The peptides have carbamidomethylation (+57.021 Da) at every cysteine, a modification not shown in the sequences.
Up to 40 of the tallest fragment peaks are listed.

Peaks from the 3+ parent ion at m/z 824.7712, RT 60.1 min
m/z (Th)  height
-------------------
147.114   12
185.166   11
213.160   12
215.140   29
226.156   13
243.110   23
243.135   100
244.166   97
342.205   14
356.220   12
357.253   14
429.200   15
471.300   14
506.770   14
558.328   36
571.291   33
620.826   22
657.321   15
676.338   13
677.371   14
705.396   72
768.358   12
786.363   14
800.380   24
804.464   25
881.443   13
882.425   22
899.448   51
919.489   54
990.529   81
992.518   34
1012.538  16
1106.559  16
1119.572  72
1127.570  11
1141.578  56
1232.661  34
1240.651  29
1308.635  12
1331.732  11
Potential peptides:
#1 IEISQNDVLEVIEADVFSNLPK	confident
Theoretical neutral mass: 2471.2795 Da
Mass error: +4.9 ppm
Bonds covered: 17 of 21
From protein: Follicle-stimulating hormone receptor (FSHR, P23945)
Residues: 75-96
Species: Homo sapiens
Observed mass: 2471.292 Da
Order not fixed by the main ion series: I1-E2, S4-D7
Peak identities: [(147.114, "y1"), (244.166, "y2"), (357.253, "y3"), (471.300, "y4"), (558.328, "y5"), (705.396, "y6"), (804.464, "y7"), (919.489, "y8"), (990.529, "y9"), (1119.572, "y10"), (1232.661, "y11"), (1331.732, "y12"), (243.135, "b2"), (356.220, "b3"), (800.380, "b7"), (899.448, "b8"), (1012.538, "b9"), (1141.578, "b10"), (1240.651, "b11"), (226.156, "y2-H2O"), (881.443, "b8-H2O"), (882.425, "b8-NH3"), (215.140, "a2"), (185.166, "internal VL-CO"), (213.160, "internal VL"), (243.110, "internal QN"), (342.205, "internal VLE"), (429.200, "internal IEAD")]

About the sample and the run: The sample was obtained from Homo sapiens. Protein digestion was performed with trypsin. Frag. method: HCD.